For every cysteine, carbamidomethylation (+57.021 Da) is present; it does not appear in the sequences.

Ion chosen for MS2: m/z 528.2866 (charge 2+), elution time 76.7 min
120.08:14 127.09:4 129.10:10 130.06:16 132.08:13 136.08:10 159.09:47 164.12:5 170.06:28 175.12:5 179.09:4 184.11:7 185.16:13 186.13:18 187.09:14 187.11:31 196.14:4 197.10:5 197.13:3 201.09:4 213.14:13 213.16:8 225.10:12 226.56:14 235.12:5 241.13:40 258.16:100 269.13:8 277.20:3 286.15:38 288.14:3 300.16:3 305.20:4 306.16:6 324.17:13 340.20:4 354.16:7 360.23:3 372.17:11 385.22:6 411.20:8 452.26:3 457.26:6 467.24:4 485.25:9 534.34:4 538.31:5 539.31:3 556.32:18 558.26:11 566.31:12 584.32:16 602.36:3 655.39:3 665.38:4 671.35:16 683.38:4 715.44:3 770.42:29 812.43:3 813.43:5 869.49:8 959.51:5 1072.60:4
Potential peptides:
1) WVVLFSHPA (0.99)
Modifications: none | Error: -1.3 ppm | Intensity explained: 54% | Bond coverage: 7 of 8 | Taxon: Fervidobacterium pennivorans | Termini: one end was not made by the enzyme | Order taken from the database: P8-A9
Peak identities: 120.08 = imm F | 159.09 = imm W | 185.16 = int(VL-28) | 187.11 = y2 | 197.10 = int(SH-28) | 213.16 = int(VL) | 225.10 = int(SH) | 235.12 = int(HP) | 258.16 = a2 | 286.15 = b2 | 306.16 = y3-18 | 324.17 = y3 | 354.16 = int(FSH-18) | 360.23 = int(VLF) | 372.17 = int(FSH) | 385.22 = b3 | 411.20 = y4 | 485.25 = int(LFSH) | 558.26 = y5 | 671.35 = y6 | 770.42 = y7 | 869.49 = y8

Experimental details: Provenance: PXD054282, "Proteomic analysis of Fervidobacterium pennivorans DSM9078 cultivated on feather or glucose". Sample origin: Fervidobacterium pennivorans DSM 9078. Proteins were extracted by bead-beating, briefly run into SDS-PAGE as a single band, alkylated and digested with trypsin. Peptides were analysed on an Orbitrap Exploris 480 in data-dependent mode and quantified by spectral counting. Digestion was done with trypsin. Recorded on Orbitrap Exploris 480.